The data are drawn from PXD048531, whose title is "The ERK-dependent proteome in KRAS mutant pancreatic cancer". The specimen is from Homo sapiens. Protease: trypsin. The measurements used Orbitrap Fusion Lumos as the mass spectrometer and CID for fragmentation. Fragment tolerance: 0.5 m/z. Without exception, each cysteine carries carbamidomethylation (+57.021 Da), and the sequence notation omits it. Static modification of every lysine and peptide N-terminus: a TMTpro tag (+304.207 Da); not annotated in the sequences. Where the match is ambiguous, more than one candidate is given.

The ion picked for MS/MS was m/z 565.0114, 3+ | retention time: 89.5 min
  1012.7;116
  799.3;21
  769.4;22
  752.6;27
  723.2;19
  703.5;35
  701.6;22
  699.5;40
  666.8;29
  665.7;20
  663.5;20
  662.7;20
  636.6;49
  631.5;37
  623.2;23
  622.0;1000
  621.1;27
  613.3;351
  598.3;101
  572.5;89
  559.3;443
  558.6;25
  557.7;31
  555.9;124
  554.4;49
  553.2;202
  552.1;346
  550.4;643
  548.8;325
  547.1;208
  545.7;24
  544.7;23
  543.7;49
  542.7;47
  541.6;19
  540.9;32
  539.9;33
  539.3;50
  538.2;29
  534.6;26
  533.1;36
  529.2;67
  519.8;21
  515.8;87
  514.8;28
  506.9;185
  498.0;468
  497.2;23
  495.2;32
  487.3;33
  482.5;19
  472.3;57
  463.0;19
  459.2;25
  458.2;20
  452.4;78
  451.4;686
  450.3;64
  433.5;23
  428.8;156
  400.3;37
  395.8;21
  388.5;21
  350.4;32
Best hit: AFIYGSSLVK [high]
Molecular formula: C68[13C]14H131N13[15N]4O20
Intensity explained: 55%
Backbone bonds with an ion: 5 of 9
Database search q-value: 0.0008
From protein: Zinc finger protein 331 (ZNF331, Q9NQX6)
Organism: Homo sapiens
Measured neutral mass: 1692.012 Da
Fragment ions:
622.0 → b9++
451.4 → y1
550.4 → y2
559.3 → precursor-H2O+++
613.3 → b9-H2O++
506.9 → b7-H2O++
428.8 → b5++
1012.7 → b7-H2O
572.5 → b8++
515.8 → b7++
452.4 → y1 iso1
636.6 → b3
663.5 → y3